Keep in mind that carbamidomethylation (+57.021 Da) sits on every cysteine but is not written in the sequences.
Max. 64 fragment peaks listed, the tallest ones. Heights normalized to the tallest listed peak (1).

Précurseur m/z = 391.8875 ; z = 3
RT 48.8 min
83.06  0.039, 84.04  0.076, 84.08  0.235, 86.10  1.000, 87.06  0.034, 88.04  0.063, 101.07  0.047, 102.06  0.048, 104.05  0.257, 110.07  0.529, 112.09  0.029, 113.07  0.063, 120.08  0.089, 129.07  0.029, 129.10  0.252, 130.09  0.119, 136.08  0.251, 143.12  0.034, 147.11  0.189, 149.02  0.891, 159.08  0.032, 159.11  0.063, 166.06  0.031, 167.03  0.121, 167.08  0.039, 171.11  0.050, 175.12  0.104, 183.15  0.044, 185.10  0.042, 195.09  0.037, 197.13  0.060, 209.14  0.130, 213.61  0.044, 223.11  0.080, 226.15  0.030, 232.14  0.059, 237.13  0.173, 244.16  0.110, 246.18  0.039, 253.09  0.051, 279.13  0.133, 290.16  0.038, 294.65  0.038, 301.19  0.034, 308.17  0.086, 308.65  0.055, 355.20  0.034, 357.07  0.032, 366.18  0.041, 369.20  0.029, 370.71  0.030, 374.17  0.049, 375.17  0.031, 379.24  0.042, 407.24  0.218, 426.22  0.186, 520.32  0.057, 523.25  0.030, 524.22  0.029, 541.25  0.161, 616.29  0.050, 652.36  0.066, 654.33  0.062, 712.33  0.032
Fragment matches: y1 (175.12) | y2 (232.14) | y3 (369.20) | y3 2+ (185.10) | y4 (426.22) | y4 2+ (213.61) | y5 (541.25) | y6 (654.33) | b2 (237.13) | b3 (308.17) | b4 (407.24) | b5 (520.32) | y5-NH3 (524.22) | b3-H2O (290.16) | a2 (209.14) | a4 (379.24) | int. VA-CO (143.12) | int. VA (171.11) | int. GH (195.09) | imm(L/I) (86.10) | imm(D) (88.04) | imm(H) (110.07) | imm(R-NH3) (112.09)
Potential peptides:
1) HVAVIIDGHGR - secure
Modifications: none
Formula: C51H84N18O14
Precursor error: -0.7 ppm
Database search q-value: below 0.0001
Protein match: Alkyl transferase (LOC100815256, I1MBA4)
Species: Glycine max
Measured neutral mass: 1172.641 Da
Residues whose order the peaks leave open: H1-V2

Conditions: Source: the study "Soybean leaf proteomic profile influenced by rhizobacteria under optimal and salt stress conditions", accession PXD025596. Species sampled: Glycine max. The sample: material: leaf; setting: growth chamber, vermiculite; time: 28 days after planting. Digest: trypsin. Instrument used: Q Exactive HF.